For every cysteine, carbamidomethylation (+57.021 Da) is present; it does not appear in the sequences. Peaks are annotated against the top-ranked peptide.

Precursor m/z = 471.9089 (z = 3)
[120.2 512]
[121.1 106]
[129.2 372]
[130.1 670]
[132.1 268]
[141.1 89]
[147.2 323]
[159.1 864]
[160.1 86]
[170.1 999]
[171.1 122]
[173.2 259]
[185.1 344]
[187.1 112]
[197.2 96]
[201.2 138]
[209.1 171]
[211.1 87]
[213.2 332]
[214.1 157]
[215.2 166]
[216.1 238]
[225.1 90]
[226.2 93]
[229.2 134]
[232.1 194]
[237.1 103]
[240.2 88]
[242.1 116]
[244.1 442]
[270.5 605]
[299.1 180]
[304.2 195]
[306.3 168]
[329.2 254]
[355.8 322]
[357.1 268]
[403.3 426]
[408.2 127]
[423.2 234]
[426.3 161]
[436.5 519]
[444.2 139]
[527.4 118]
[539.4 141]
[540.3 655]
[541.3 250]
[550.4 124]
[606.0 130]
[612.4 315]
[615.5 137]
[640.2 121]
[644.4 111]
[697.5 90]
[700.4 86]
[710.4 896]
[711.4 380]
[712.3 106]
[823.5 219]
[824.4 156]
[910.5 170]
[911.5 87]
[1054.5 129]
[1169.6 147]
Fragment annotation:
  304.2 y2
  403.3 y3
  540.3 y4
  306.3 y5^2+
  710.4 y6
  355.8 y6^2+
  823.5 y7
  910.5 y8
  1054.5 y10
  1169.6 y11
  423.2 y12^3+
  120.2 imm. F
  541.3 y4 iso1
  711.4 y6 iso1
  911.5 y8 iso1
Best hit: FPDGSSIVAHVER (almost certain, 99%)
PTMs: none
Chemical formula: C62H96N18O20
Mass error: +0.0 ppm
Backbone bonds with an ion: 10 of 12
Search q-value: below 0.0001

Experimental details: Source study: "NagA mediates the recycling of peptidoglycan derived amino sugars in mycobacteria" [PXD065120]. Material from Mycolicibacterium smegmatis was analysed. Recorded for this sample: material: whole cells; medium: Middlebrook 7H9; time: mid-exponential phase (OD600 0.8); genotype: nagA deletion mutant. The digest was prepared with trypsin. Recorded on Orbitrap Fusion. Expect fragment mass errors of up to 0.5 m/z.